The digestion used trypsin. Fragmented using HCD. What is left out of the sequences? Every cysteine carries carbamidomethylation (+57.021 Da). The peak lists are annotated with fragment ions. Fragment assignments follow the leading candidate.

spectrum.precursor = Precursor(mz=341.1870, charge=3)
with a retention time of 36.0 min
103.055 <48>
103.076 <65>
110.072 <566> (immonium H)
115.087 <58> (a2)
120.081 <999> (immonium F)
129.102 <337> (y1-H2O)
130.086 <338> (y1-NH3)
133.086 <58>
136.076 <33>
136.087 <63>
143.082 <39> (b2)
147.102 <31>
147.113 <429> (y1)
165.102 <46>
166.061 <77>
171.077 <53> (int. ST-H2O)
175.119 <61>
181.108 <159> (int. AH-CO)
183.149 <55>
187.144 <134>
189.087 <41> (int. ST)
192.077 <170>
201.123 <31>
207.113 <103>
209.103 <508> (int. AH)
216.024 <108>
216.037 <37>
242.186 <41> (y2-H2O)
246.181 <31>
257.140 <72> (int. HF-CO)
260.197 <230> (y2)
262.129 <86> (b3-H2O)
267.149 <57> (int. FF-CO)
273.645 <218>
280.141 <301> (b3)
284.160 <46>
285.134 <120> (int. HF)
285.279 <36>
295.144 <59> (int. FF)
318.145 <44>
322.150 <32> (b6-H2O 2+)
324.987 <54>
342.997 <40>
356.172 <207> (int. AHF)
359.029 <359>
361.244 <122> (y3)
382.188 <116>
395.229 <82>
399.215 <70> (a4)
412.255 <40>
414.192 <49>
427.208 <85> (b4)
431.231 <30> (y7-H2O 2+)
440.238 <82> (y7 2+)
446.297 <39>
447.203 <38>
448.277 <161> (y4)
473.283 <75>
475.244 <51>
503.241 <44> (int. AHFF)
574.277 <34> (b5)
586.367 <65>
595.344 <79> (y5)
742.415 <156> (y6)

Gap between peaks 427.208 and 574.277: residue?
A residue mass of 147.068, that of phenylalanine (F), matches the observed gap of 147.069.

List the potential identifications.
AAHFFSTLK (near certain)

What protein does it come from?
Acylglycerol kinase, mitochondrial (AGK, Q53H12, Homo sapiens), residues 234 to 242.

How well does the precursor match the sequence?
We calculate m/z 341.1870, so the error is -0.1 ppm.

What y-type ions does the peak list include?
y1, y2, y3, y4, y5, y6 and y7.

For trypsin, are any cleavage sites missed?
Zero missed sites.